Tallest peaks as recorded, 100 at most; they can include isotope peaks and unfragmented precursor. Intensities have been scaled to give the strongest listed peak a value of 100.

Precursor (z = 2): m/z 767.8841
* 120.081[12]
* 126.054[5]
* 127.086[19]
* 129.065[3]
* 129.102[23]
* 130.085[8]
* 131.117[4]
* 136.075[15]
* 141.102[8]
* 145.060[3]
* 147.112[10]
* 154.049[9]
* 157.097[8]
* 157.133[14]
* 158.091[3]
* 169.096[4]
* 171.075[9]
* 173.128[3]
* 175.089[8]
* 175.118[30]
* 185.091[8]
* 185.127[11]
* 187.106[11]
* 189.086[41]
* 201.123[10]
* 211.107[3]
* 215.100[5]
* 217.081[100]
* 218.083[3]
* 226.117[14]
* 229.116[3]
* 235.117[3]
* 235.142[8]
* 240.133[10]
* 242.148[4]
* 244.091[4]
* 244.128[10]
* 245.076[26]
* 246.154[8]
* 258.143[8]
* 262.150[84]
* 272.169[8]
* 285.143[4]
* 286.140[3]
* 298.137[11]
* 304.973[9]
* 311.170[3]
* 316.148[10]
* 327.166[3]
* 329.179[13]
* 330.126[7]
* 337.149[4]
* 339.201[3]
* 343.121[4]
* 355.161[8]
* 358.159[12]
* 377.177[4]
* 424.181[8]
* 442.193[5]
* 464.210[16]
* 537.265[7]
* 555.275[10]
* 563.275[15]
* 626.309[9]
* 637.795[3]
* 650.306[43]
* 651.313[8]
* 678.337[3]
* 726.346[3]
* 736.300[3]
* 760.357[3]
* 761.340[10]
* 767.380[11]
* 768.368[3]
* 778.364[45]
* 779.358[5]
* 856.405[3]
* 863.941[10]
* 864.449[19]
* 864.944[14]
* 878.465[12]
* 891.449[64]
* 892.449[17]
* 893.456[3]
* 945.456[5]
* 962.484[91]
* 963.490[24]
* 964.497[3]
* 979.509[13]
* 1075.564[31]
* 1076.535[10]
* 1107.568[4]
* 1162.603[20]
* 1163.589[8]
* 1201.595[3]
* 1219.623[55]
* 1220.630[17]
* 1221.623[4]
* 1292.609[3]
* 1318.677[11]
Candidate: SEVGSLALQSVSDSR, 0.99
Mods: none
Elemental formula: C62H107N19O26
Precursor mass error: -6.4 ppm
Intensity explained: 72%
Bond coverage: 13 of 14
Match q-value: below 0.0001
Protein match: NGFI-A-binding protein 1 (Nab1, Q61122)
Position in protein: 144-158
Precursor neutral mass: 1533.754 Da
Interpreted peaks:
int VG-CO	129.10
int GS	145.06
int VG	157.10
int LA-CO	157.13
y1-NH3	158.09
int SV-H2O	169.10
int SL-CO	173.13
y1	175.12
int LA	185.13
int SV	187.11
a2	189.09
int SL	201.12
int EV-H2O	211.11
b2	217.08
b2 isotope	218.08
int VGS-H2O	226.12
int EV	229.12
int GSL-H2O	240.13
int LQ	242.15
int VGS	244.13
int GSL	258.14
y2	262.15
int EVG	286.14
b3-H2O	298.14
int LQS-H2O	311.17
b3	316.15
int LQS	329.18
b4-H2O	355.16
y3	377.18
b5-H2O	442.19
y4	464.21
b6-H2O	555.28
y5	563.28
b7-H2O	626.31
y6	650.31
y6 isotope	651.31
y7-H2O	760.36
y7-NH3	761.34
y7	778.36
y8	891.45
y8 isotope	892.45
y8 2nd isotope	893.46
y9-NH3	945.46
y9	962.48
y9 isotope	963.49
y9 2nd isotope	964.50
y10	1075.56
y11	1162.60
y12-H2O	1201.60
y12	1219.62
y12 isotope	1220.63
y12 2nd isotope	1221.62
y13	1318.68

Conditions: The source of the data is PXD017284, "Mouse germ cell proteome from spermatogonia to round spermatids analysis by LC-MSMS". The sample comes from Mus musculus. Conditions of this sample: material: male germ cells; fraction: fraction 1. The digesting enzyme was trypsin. Spectra were acquired by HCD fragmentation; the instrument was Q Exactive HF.